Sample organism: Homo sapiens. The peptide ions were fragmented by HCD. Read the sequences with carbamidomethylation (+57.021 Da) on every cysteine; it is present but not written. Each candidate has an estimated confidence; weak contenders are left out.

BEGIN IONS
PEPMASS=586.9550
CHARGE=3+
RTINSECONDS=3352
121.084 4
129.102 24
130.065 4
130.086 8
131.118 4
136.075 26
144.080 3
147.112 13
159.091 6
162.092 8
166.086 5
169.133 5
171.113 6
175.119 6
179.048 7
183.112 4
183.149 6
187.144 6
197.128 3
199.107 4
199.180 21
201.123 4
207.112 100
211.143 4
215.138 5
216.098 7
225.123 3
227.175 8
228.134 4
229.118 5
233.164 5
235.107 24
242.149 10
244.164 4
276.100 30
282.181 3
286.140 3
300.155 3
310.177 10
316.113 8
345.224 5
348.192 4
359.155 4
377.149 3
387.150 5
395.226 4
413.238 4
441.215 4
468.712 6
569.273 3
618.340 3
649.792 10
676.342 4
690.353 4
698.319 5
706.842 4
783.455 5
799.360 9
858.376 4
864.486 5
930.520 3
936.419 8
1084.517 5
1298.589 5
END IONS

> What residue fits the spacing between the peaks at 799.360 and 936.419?
Difference 137.059, in line with histidine (H) (residue mass 137.059).

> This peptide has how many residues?
Length: 14 residues.

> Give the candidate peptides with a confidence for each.
SFLITNFHTEQMYK, probability 99%

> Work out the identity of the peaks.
[(147.112, "y1"), (310.177, "y2"), (441.215, "y3"), (569.273, "y4"), (698.319, "y5"), (799.360, "y6"), (936.419, "y7"), (468.712, "y7^2+"), (1298.589, "y10"), (649.792, "y10^2+"), (235.107, "b2"), (348.192, "b3"), (129.102, "y1-H2O"), (130.086, "y1-NH3"), (207.112, "a2"), (187.144, "int IT-CO"), (197.128, "int IT-H2O"), (199.180, "int LI-CO"), (215.138, "int IT"), (216.098, "int TN"), (227.175, "int LI"), (359.155, "int TEQ"), (136.075, "Y immonium")]